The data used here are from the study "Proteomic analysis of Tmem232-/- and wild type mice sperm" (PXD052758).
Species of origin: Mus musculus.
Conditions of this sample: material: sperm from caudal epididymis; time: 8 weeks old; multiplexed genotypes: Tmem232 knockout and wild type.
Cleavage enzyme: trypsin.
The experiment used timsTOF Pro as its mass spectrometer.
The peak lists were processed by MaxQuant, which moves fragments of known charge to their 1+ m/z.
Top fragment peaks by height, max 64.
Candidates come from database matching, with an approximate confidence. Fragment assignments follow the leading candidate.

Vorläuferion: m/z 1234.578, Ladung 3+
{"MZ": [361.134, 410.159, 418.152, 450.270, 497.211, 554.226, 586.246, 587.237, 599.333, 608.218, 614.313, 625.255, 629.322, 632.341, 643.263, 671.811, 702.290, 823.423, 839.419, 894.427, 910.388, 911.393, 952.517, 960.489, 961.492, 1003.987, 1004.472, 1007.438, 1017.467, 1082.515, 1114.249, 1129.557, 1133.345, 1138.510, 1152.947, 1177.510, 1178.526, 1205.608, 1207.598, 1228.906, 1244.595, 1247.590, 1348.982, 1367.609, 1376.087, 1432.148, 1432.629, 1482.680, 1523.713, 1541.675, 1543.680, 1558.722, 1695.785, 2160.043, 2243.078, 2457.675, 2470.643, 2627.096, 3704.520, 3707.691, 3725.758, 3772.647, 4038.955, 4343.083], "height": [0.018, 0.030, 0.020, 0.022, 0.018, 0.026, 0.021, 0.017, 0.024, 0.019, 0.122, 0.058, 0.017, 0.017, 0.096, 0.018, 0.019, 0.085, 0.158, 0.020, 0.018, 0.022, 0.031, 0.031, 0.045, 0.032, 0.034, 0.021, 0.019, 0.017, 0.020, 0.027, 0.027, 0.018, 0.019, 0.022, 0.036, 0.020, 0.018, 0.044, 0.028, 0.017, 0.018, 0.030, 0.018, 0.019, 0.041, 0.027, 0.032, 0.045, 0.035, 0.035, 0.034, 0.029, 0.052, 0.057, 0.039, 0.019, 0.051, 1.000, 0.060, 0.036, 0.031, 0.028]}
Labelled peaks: [(614.313, "y5"), (839.419, "y7"), (952.517, "y8"), (1003.987, "y18 2+"), (1129.557, "y21 2+"), (1558.722, "y31 2+"), (361.134, "b4"), (418.152, "b5"), (586.246, "b7"), (643.263, "b8"), (910.388, "b11"), (1007.438, "b12"), (1177.510, "b14"), (1541.675, "b18"), (1695.785, "b20"), (625.255, "b8-H2O"), (1228.906, "p-NH3 3+")]
Suggested sequence: TGDSGPAGP[Oxidation]PGPP[Oxidation]GPP[Oxidation]GPPGPPSGGYDFSFLPQP[Oxidation]PQEK
Match probability: 15%
Could also be: TGDSGPAGPP[Oxidation]GPP[Oxidation]GP[Oxidation]PGPPGPPSGGYDFSFLPQP[Oxidation]PQEK 15%
Neutral mass: 3700.712 Da